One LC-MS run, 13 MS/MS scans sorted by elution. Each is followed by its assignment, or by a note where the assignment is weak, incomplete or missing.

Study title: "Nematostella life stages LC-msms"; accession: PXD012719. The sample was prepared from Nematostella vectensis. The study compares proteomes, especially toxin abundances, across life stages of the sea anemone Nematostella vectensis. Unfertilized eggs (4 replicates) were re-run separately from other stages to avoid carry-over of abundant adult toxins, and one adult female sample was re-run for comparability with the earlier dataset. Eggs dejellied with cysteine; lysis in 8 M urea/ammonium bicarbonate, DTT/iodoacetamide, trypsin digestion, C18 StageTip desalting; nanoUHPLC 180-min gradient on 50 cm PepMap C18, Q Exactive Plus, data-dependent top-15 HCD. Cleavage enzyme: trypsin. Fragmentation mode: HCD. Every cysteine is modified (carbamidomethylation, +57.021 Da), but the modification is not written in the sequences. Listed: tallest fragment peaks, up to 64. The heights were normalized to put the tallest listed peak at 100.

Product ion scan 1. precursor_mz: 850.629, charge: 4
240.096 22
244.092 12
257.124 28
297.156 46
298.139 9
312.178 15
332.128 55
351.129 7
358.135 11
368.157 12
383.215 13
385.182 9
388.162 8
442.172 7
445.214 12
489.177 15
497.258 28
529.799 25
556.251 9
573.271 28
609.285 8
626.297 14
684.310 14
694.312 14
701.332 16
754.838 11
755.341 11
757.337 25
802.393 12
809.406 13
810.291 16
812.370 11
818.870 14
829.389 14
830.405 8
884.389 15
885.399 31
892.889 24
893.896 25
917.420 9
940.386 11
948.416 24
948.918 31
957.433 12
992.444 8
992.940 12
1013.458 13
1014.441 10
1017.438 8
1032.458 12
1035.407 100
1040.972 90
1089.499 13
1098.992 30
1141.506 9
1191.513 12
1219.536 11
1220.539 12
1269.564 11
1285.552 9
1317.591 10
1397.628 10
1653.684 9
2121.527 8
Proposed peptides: {"MAELQQQMGGQDPAQMQQQQQQQMENAHR picked at isotope +2": "95%"}
Modifications: none
Calculated mass: 3396.4816 Da
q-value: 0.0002
Source protein: Programmed cell death protein 5 (NEMVEDRAFT_v1g165764, A7S2W2)
Position in protein: 15-43
Identified fragments: 1040.972 is y17 2+ | 332.128 is b3 | 297.156 is int PAQ | 885.399 is y7 | 948.918 is y15-NH3 2+ isotope | 257.124 is int QQ | 573.271 is b5 | 497.258 is y4 | 757.337 is y6 | 892.889 is y14 2+ | 948.416 is y15-NH3 2+ | 701.332 is b6 | 312.178 is y2 | 884.389 is y14-NH3 2+ | 694.312 is y17 3+ | 829.389 is b7 | 684.310 is b6-NH3 | 626.297 is y5 | 818.870 is y13-NH3 2+ | 1089.499 is y28 3+ | 1013.458 is y8 | 383.215 is y3 | 992.940 is y16 2+ isotope | 1032.458 is y17-NH3 2+ | 445.214 is b4 | 244.092 is int QD | 358.135 is int GGQD | 1269.564 is y10 | 755.341 is y12-NH3 2+ isotope | 1219.536 is y21 2+ | 812.370 is b7-NH3 | 754.838 is y12-NH3 2+ | 1397.628 is y11 | 556.251 is b5-NH3 | 1141.506 is y9 | 385.182 is int QQQ | 1017.438 is b9 | 388.162 is int QQM | 992.444 is y16 2+ | 609.285 is y5-NH3

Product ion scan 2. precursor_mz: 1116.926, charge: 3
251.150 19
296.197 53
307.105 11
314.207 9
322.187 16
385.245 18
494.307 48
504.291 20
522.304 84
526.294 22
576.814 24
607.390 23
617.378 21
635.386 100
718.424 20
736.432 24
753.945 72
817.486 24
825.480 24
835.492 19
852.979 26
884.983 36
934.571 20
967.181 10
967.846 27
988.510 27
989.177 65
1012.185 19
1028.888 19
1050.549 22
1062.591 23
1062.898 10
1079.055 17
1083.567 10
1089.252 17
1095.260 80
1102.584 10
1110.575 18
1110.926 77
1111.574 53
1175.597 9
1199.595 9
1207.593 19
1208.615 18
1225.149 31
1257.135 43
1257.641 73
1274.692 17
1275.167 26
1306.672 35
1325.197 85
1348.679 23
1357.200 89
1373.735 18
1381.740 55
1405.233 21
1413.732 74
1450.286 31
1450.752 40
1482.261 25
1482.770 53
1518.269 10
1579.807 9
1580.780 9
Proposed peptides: {"VTLAHLTVVQELCDM(ox)DLLKTPEHFPIRR picked at isotope +1": "90%"}
Modifications: oxidation on M15
Calculated mass: 3346.7530 Da
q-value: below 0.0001
Source protein: Vitellogenin (NEMVEDRAFT_v1g205229, A7S177)
Position in protein: 487-514
Identified fragments: 635.386 is b6 | 1357.200 is y22 2+ | 1325.197 is y22-CH4SO 2+ | 522.304 is b5 | 1095.260 is parent-CH4SO 3+ | 1110.926 is parent-NH3 3+ | 1413.732 is y23 2+ | 1257.641 is y20 2+ isotope | 753.945 is y12 2+ | 1381.740 is y23-CH4SO 2+ | 1482.770 is y24 2+ isotope | 296.197 is b3-H2O | 494.307 is a5 | 1257.135 is y20 2+ | 884.983 is y14 2+ | 1306.672 is y21 2+ | 852.979 is y14-CH4SO 2+ | 1482.261 is y24 2+ | 825.480 is y6 | 736.432 is b7 | 576.814 is y9 2+ | 817.486 is b8-H2O | 607.390 is a6 | 1348.679 is y22-NH3 2+ | 526.294 is y8 2+ | 1405.233 is y23-NH3 2+ | 617.378 is b6-H2O | 934.571 is b9 | 718.424 is b7-H2O | 504.291 is b5-H2O | 835.492 is b8 | 251.150 is int HL | 1207.593 is y19 2+ | 1012.185 is y25 3+ | 385.245 is b4 | 1110.575 is parent-H2O 3+ | 1079.055 is y17 2+ | 322.187 is int LAH | 1083.567 is y27 3+ | 1579.807 is b14 | 314.207 is b3 | 1175.597 is y19-CH4SO 2+

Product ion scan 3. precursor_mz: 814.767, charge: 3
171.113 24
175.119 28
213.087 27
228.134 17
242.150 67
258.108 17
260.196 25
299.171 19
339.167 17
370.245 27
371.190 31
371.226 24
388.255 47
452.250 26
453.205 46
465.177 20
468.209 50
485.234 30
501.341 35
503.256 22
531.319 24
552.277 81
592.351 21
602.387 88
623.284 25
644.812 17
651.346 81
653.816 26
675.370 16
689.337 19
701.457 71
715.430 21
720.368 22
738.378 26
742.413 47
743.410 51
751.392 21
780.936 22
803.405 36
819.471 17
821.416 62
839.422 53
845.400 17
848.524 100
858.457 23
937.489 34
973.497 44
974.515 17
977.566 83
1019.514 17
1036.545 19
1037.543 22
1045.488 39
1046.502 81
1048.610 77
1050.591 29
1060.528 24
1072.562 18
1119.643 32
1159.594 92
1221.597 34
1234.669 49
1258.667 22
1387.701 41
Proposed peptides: unidentified

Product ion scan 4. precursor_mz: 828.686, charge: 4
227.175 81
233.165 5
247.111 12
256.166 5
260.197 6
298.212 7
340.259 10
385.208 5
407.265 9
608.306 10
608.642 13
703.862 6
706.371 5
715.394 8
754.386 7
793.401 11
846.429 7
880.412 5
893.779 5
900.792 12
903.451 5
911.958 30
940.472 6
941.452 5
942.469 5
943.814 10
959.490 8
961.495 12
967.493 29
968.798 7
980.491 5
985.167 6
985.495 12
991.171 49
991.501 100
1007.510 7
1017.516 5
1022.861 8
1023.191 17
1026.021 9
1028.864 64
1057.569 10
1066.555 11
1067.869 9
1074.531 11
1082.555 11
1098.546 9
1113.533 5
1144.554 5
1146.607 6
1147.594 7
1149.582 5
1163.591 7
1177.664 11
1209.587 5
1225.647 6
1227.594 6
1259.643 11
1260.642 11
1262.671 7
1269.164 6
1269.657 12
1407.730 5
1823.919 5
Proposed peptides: {"ILIAAEYSGTKIEVPAFTFGKDNHTAEFLK picked at isotope +1": "99%"}
Modifications: none
Calculated mass: 3309.7285 Da
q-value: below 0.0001
Source protein: Elongation factor 1-gamma (NEMVEDRAFT_v1g178546, A7RIW1)
Position in protein: 18-47
Identified fragments: 991.501 is y27 3+ isotope | 227.175 is b2 | 1028.864 is y28 3+ | 991.171 is y27 3+ | 911.958 is y16 2+ | 967.493 is y26 3+ | 608.642 is y16 3+ isotope | 1269.657 is y23 2+ isotope | 961.495 is y17 2+ | 900.792 is y24 3+ | 1260.642 is y23-NH3 2+ | 1074.531 is y9 | 1082.555 is y19 2+ | 1259.643 is y11 | 1066.555 is y29 3+ | 608.306 is y16 3+ | 340.259 is b3 | 943.814 is y25 3+ | 1026.021 is y18 2+ | 407.265 is y3 | 959.490 is y8 | 298.212 is int LIA | 846.429 is y23 3+ | 754.386 is y13 2+ | 1269.164 is y23 2+ | 260.197 is y2 | 1225.647 is y22 2+ | 703.862 is y12 2+ | 1146.607 is y20 2+ | 256.166 is int IAA | 942.469 is y8-NH3 | 903.451 is y16-NH3 2+ | 1017.516 is y18-NH3 2+ | 385.208 is int IAAE

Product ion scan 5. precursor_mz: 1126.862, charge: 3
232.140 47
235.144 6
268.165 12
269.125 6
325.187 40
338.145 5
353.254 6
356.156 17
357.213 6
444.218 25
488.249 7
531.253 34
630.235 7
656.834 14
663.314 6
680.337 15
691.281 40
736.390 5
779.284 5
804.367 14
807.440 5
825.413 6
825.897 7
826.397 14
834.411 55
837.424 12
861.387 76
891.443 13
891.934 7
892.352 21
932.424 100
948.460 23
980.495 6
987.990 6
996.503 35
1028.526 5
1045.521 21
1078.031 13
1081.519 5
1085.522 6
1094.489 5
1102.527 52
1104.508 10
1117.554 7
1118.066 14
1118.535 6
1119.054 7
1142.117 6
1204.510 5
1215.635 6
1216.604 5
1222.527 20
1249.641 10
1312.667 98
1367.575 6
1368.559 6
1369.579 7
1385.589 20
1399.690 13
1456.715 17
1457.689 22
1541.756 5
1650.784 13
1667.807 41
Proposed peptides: {"YVDDDGNITTQYPLNPNGSPLGIAGLCSPDGR picked at isotope +2": "99%"}
Modifications: only the fixed ones
Calculated mass: 3375.5677 Da
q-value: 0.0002
Source protein: Phosphoribosylformylglycinamidine synthase (NEMVEDRAFT_v1g79992, A7RFF5)
Position in protein: 1279-1310
Identified fragments: 932.424 is y9 | 1312.667 is y13 | 861.387 is y8 | 834.411 is y17 2+ | 1102.527 is y11 | 232.140 is y2 | 1667.807 is y17 | 325.187 is int PLN | 691.281 is y6 | 996.503 is y20 2+ | 531.253 is y5 | 444.218 is y4 | 1045.521 is y10 | 1222.527 is b11 | 1385.589 is b12 | 1456.715 is y15 | 356.156 is int PNGS | 656.834 is y13 2+ | 826.397 is y17-NH3 2+ isotope | 804.367 is y7 | 891.443 is y18 2+ | 1078.031 is y21 2+ | 1399.690 is y14 | 1650.784 is y17-NH3 | 268.165 is int PLG | 825.897 is y17-NH3 2+ | 488.249 is int YPLN | 987.990 is y20-NH3 2+ | 235.144 is a2 | 1368.559 is b12-NH3 | 269.125 is int PNG | 825.413 is y17-H2O 2+ | 1367.575 is b12-H2O | 779.284 is b7 | 1204.510 is b11-H2O

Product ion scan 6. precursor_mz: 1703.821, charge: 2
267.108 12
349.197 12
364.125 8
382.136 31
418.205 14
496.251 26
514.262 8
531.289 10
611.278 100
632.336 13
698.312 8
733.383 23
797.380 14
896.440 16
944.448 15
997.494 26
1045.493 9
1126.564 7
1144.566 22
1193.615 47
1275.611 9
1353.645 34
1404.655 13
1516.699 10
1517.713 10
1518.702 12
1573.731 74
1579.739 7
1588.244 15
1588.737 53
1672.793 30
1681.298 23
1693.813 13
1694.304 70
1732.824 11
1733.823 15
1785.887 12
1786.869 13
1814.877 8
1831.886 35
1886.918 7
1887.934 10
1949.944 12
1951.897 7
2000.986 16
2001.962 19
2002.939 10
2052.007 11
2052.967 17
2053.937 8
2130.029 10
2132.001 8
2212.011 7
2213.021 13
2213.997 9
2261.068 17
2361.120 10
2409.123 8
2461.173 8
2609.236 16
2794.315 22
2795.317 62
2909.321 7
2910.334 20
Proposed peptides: {"TKHEN(deam)SVFTVMENTLVGYCPVTYTTLNER picked at isotope +2": "90%"}
Modifications: deamidation on N5
Calculated mass: 3403.6064 Da
Source protein: Vitellogenin (NEMVEDRAFT_v1g205229, A7S177)
Position in protein: 217-245
Identified fragments: 611.278 is b5 | 1573.731 is y13 | 1694.304 is parent-NH3 2+ | 2795.317 is y24 isotope | 1588.737 is y27 2+ isotope | 1193.615 is y10 | 1831.886 is b16 | 1353.645 is y11 | 382.136 is int HEN(deam) | 1672.793 is y14 | 997.494 is y8 | 496.251 is b4 | 733.383 is y6 | 2794.315 is y24 | 1144.566 is b10 | 2261.068 is y19 | 896.440 is y7 | 2000.986 is y17 | 1588.244 is y27 2+ | 944.448 is b8 | 1733.823 is b15 isotope | 418.205 is y3 | 797.380 is b7 | 1693.813 is parent-H2O 2+ | 632.336 is y5 | 1404.655 is b12 | 2213.021 is b19 isotope | 267.108 is int HE | 349.197 is b3-H2O | 1785.887 is y15 | 1518.702 is b13 | 1732.824 is b15 | 1887.934 is y16 isotope | 1517.713 is y12 isotope | 531.289 is y4 | 1516.699 is y12 | 2130.029 is y18 | 1275.611 is b11 | 1045.493 is b9 | 364.125 is int HEN(deam)-H2O | 514.262 is y4-NH3 | 698.312 is b6 | 2461.173 is y21 | 1814.877 is b16-NH3 | 2212.011 is b19 | 1886.918 is y16 | 1579.739 is y27-NH3 2+ | 1126.564 is b10-H2O

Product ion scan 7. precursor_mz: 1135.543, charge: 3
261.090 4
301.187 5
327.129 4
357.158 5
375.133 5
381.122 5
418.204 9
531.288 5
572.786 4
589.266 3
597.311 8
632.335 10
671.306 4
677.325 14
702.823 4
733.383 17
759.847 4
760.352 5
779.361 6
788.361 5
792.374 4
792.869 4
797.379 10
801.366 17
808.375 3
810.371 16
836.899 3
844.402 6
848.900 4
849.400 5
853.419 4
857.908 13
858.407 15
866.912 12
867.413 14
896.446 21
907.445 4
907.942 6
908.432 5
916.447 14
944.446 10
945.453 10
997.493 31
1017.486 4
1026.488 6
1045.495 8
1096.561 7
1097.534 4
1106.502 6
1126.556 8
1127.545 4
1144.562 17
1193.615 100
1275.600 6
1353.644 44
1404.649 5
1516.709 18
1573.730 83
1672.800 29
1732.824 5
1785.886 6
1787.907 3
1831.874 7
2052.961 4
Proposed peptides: {"TKHEN(deam)SVFTVMENTLVGYCPVTYTTLNER": "90%"}
Modifications: deamidation on N5
Calculated mass: 3403.6064 Da
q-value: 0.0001
Source protein: Vitellogenin (NEMVEDRAFT_v1g205229, A7S177)
Position in protein: 217-245
Identified fragments: 1193.615 is y10 | 1573.730 is y13 | 1353.644 is y11 | 997.493 is y8 | 1672.800 is y14 | 896.446 is y7 | 1516.709 is y12 | 1144.562 is b10 | 733.383 is y6 | 801.366 is b14-H2O 2+ | 810.371 is b14 2+ | 858.407 is b15-NH3 2+ | 677.325 is y11 2+ | 916.447 is b16 2+ | 867.413 is b15 2+ isotope | 857.908 is b15-H2O 2+ | 866.912 is b15 2+ | 945.453 is b8 isotope | 944.446 is b8 | 797.379 is b7 | 632.335 is y5 | 418.204 is y3 | 597.311 is y10 2+ | 1045.495 is b9 | 1126.556 is b10-H2O | 1831.874 is b16 | 1096.561 is y9 | 1275.600 is b11 | 907.942 is b16-NH3 2+ | 779.361 is b7-H2O | 1106.502 is b19 2+ | 1785.886 is y15 | 1026.488 is b18 2+ | 1404.649 is b12 | 531.288 is y4 | 1732.824 is b15 | 375.133 is int MEN | 760.352 is b13 2+ isotope | 381.122 is int GYC | 357.158 is int CPV | 907.445 is b16-H2O 2+ | 1127.545 is b10-NH3 | 702.823 is b12 2+ | 759.847 is b13 2+ | 1017.486 is b18-H2O 2+ | 261.090 is int ME | 572.786 is b10 2+ | 836.899 is y14 2+

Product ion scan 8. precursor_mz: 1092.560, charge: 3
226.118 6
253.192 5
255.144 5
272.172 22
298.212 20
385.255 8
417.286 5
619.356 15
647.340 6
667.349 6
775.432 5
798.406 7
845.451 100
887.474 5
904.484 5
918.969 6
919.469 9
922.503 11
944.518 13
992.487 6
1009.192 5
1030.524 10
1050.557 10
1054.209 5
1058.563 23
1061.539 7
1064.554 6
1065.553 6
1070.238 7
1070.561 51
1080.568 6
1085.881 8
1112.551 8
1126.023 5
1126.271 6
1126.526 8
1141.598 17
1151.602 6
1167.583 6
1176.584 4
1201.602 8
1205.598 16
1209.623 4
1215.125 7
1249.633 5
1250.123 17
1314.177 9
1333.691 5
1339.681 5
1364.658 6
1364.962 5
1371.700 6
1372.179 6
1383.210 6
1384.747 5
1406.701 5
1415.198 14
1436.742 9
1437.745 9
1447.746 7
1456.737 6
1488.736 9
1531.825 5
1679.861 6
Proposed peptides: {"LAIFSDKFQTGLDLEFN(deam)KM(ox)NVPESFLPR picked at isotope +2": "85%"}
Modifications: deamidation on N17 and oxidation on M19
Calculated mass: 3272.6428 Da
Source protein: Vitellogenin (NEMVEDRAFT_v1g205229, A7S177)
Position in protein: 717-744
Identified fragments: 845.451 is y7 | 1070.561 is parent-CH4SO 3+ | 1058.563 is y9 | 272.172 is y2 | 298.212 is b3 | 1250.123 is y21 2+ | 1141.598 is y10-CH4SO | 1205.598 is y10 | 619.356 is y5 | 1415.198 is y24 2+ | 944.518 is y8 | 922.503 is b8 | 1050.557 is b9 | 1488.736 is y25 2+ | 1437.745 is b13 isotope | 919.469 is y15 2+ | 1436.742 is b13 | 1085.881 is parent-H2O 3+ | 385.255 is y3 | 1112.551 is y19 2+ | 798.406 is y13 2+ | 647.340 is b6 | 1167.583 is y20-H2O 2+ | 667.349 is y11 2+ | 1151.602 is b10 | 775.432 is b7 | 1531.825 is b14-H2O | 1333.691 is y11 | 255.144 is y2-NH3 | 904.484 is b8-H2O | 1176.584 is y20 2+

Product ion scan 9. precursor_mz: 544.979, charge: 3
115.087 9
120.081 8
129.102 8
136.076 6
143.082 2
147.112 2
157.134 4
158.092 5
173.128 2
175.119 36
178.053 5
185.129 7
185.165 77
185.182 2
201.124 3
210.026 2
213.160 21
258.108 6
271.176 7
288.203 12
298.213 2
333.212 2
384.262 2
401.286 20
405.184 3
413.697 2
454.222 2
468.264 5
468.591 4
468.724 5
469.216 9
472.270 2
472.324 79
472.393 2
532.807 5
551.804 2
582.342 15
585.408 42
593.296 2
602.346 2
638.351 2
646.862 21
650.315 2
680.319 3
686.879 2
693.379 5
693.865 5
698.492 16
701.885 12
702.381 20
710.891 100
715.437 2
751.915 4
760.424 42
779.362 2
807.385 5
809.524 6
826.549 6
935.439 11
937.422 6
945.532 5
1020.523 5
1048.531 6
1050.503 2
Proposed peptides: {"IVQEVSEQLIALLR, carrying a sodium ion in place of a proton (+21.982 Da) at an undetermined site": "90%"}
Source protein: Vitellogenin (NEMVEDRAFT_v1g205229, A7S177)
Position in protein: 859-872
Identified fragments: 710.891 is y12 2+ | 472.324 is y4 | 185.165 is a2 | 585.408 is y5 | 760.424 is y13 2+ | 175.119 is y1 | 213.160 is b2 | 646.862 is y11 2+ | 702.381 is y12-NH3 2+ | 401.286 is y3 | 698.492 is y6 | 582.342 is y10 2+ | 701.885 is y12-H2O 2+ | 288.203 is y2 | 935.439 is b8 | 271.176 is y2-NH3 | 185.129 is int IA | 826.549 is y7 | 809.524 is y7-NH3 | 1048.531 is b9 | 258.108 is int QE | 532.807 is y9 2+ | 807.385 is b7 | 158.092 is y1-NH3 | 751.915 is y13-NH3 2+ | 157.134 is int IA-CO | 384.262 is y3-NH3 | 638.351 is b6-H2O | 298.213 is int LIA

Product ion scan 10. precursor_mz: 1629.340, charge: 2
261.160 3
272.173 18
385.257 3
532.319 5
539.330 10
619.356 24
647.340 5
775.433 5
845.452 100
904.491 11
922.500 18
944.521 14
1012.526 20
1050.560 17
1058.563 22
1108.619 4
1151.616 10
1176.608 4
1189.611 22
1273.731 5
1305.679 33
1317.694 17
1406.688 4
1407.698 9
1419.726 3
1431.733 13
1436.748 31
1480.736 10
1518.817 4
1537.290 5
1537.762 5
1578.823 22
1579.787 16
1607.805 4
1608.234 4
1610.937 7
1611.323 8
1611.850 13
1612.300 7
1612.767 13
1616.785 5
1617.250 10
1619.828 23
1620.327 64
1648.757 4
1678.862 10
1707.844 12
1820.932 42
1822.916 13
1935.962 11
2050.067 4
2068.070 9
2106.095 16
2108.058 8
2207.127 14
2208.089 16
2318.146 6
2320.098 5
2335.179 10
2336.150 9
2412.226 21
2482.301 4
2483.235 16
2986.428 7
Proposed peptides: {"LAIFSDKFQTGLDLEFNKMNVPESFLPR picked at isotope +1": "99%"}
Modifications: none
Calculated mass: 3255.6638 Da
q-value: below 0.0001
Source protein: Vitellogenin (NEMVEDRAFT_v1g205229, A7S177)
Position in protein: 717-744
Identified fragments: 845.452 is y7 | 1620.327 is parent-NH3 2+ | 1820.932 is y15 | 1305.679 is y22 2+ | 1436.748 is b13 | 619.356 is y5 | 1619.828 is parent-H2O 2+ | 1578.823 is y13 | 1058.563 is y9 | 1189.611 is y10 | 2412.226 is b21 | 922.500 is b8 | 272.173 is y2 | 1317.694 is y11 | 1050.560 is b9 | 2106.095 is y18 | 944.521 is y8 | 2207.127 is y19 | 1431.733 is y12 | 1707.844 is y14 | 1935.962 is y16 | 904.491 is b8-H2O | 2335.179 is y20 | 1678.862 is b15 | 1151.616 is b10 | 2068.070 is b18 | 2318.146 is y20-NH3 | 775.433 is b7 | 532.319 is b5 | 647.340 is b6 | 1406.688 is y24 2+ | 2050.067 is b18-H2O | 1419.726 is b13-NH3 | 261.160 is int IF | 385.257 is y3

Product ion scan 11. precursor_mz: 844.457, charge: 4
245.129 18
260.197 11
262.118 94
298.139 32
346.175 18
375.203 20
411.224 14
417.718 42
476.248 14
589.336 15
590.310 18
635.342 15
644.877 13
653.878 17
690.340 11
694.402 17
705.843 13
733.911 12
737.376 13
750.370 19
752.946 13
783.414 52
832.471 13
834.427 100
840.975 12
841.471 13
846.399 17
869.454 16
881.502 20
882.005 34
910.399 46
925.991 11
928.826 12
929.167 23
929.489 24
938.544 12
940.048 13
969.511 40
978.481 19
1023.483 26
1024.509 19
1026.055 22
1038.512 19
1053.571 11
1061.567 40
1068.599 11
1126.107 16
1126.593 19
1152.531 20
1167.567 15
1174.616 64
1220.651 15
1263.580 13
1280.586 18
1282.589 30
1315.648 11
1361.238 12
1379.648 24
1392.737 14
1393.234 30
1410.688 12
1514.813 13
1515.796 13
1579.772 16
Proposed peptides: {"TLFNIPFTPKVTLAHLTVVQELCDM(ox)DLLK picked at isotope +2": "90%"}
Modifications: oxidation on M25
Calculated mass: 3371.7873 Da
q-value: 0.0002
Source protein: Vitellogenin (NEMVEDRAFT_v1g205229, A7S177)
Position in protein: 477-505
Identified fragments: 910.399 is y7 | 1393.234 is y24 2+ isotope | 1023.483 is y8 | 1379.648 is y11 | 929.167 is y24 3+ isotope | 375.203 is int LFN | 1152.531 is y9 | 750.370 is y6 | 1280.586 is y10 | 346.175 is int PFT | 846.399 is y7-CH4SO | 1579.772 is y13 | 589.336 is b5 | 635.342 is y5 | 1392.737 is y24 2+ | 476.248 is b4 | 841.471 is b15 2+ isotope | 832.471 is b15-NH3 2+ | 928.826 is y24 3+ | 840.975 is b15 2+ | 1053.571 is y27 3+ | 1315.648 is y11-CH4SO | 260.197 is y2 | 690.340 is y11 2+

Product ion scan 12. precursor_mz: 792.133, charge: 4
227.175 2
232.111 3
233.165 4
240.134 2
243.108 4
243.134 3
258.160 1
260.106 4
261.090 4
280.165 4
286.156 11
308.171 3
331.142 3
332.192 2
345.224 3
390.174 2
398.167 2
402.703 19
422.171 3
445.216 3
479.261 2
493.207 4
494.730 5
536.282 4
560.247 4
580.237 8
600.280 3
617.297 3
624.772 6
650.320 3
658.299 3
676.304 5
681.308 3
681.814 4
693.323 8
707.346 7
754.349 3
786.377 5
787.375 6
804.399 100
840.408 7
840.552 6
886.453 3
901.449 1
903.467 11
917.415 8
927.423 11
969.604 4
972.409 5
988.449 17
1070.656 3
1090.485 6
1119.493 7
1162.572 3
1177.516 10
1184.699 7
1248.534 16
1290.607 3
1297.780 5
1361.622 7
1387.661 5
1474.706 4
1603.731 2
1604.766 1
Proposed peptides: {"GLHPDSFYAMELLEQTGLCVVPGNGFGQK picked at isotope +1": "95%", "GLHPDSFYAMELLEQ(deam)TGLCVVPGNGFGQK": "5%"}
Modifications: only the fixed ones
Calculated mass: 3163.5107 Da
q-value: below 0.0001
Source protein: alanine transaminase (NEMVEDRAFT_v1g236165, A7T0S1)
Position in protein: 431-459
Identified fragments for the first candidate: 804.399 is y8 | 402.703 is y8 2+ | 988.449 is b9 | 1248.534 is b11 | 903.467 is y9 | 917.415 is b8 | 1361.622 is b12 | 1119.493 is b10 | 707.346 is y7 | 624.772 is b11 2+ | 787.375 is parent-H2O 4+ | 494.730 is b9 2+ | 681.814 is b12 2+ isotope | 261.090 is int ME | 560.247 is b10 2+ | 1474.706 is b13 | 260.106 is int CV | 536.282 is y5 | 1162.572 is y11 | 243.134 is int EL | 754.349 is b7 | 650.320 is y6 | 331.142 is int GLC | 308.171 is b3 | 681.308 is b12 2+ | 232.111 is int CV-CO | 227.175 is int LL | 1603.731 is b14 | 240.134 is y4 2+ | 332.192 is y3 | 390.174 is int GFGQ | 398.167 is int SFY | 479.261 is y4

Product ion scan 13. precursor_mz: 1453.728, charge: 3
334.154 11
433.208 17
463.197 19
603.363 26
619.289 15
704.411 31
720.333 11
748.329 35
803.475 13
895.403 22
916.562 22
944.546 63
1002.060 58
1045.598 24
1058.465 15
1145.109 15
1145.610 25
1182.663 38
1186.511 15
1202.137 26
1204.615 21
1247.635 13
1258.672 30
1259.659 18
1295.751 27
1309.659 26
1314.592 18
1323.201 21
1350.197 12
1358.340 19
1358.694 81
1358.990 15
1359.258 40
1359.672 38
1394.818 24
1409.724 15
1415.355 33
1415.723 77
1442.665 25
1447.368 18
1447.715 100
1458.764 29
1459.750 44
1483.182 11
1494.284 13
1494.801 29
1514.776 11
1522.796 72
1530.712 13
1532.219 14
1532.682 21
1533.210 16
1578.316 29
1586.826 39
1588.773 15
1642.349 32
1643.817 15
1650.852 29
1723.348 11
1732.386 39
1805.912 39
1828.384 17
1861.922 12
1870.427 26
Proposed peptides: {"DGIFWEFYQQGASIAELNGNDDRHTVVLHELVTPIFAR picked at isotope +1": "99%"}
Modifications: none
Calculated mass: 4357.1556 Da
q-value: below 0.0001
Source protein: Uncharacterized protein (NEMVEDRAFT_v1g247592, A7SV43)
Position in protein: 582-619
Identified fragments: 1447.715 is parent-NH3 3+ | 1358.694 is y24 2+ | 1522.796 is y28 2+ | 944.546 is y16 2+ | 1002.060 is y17 2+ | 1805.912 is y32 2+ | 1732.386 is y31 2+ | 1586.826 is y29 2+ | 1182.663 is y10 | 748.329 is b6 | 1642.349 is y30-NH3 2+ | 704.411 is y6 | 1258.672 is y22 2+ | 1650.852 is y30 2+ | 1458.764 is y26 2+ | 1578.316 is y29-NH3 2+ | 1295.751 is y11 | 1202.137 is y21 2+ | 603.363 is y5 | 1870.427 is y33 2+ | 1442.665 is b12 | 1145.610 is y20 2+ isotope | 1045.598 is y9 | 1394.818 is y12 | 895.403 is b7 | 916.562 is y8 | 1323.201 is y23 2+ | 463.197 is int FWE | 1358.340 is y35 3+ | 1447.368 is parent-H2O 3+ | 1314.592 is b10 | 433.208 is b4 | 1186.511 is b9 | 1588.773 is b28 2+ | 619.289 is b5 | 1145.109 is y20 2+ | 1058.465 is b8 | 1532.219 is b27 2+ | 803.475 is y7 | 1494.284 is y27 2+ | 1861.922 is y33-NH3 2+ | 1350.197 is y24-NH3 2+ | 334.154 is int FW | 720.333 is a6